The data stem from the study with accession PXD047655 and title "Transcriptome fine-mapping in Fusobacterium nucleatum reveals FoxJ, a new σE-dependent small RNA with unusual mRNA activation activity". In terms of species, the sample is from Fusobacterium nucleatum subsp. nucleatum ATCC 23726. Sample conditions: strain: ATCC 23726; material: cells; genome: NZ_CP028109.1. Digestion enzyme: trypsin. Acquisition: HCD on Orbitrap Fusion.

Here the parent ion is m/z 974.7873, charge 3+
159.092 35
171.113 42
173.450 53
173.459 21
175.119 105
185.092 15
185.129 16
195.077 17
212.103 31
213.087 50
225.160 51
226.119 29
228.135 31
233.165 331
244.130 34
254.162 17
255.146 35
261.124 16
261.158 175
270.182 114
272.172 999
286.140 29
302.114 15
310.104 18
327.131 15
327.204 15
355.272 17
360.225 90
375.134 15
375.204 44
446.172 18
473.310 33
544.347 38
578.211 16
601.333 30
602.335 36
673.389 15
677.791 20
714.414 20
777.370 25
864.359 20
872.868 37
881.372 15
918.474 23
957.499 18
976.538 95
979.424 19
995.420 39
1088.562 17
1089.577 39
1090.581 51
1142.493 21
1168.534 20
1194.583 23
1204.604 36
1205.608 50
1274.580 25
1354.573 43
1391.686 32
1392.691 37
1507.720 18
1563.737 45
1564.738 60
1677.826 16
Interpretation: FINPDYSDFRNPFDFENMEAIVNK - 0.90
Calculated mass: 2921.3330 Da | Intensity explained: 27% | Backbone bonds with an ion: 10 of 23 | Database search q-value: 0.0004 | Neutral mass: 2921.340 Da | Stretches of unproven order: F1-I2, P4-D5, Y6-N11, P12-D14, F15-E16, N17-M18, V22-K24
Interpreted peaks:
- 360.225: y3
- 473.310: y4
- 544.347: y5
- 673.389: y6
- 918.474: y8
- 1194.583: y10
- 777.370: y13++
- 1168.534: y19++
- 1274.580: y21++
- 261.158: b2
- 375.204: b3
- 244.130: y2-NH3
- 233.165: a2
- 327.131: internal NPD
- 327.204: internal IVN
- 375.134: internal ENM
- 446.172: internal NMEA
- 578.211: internal PDYSD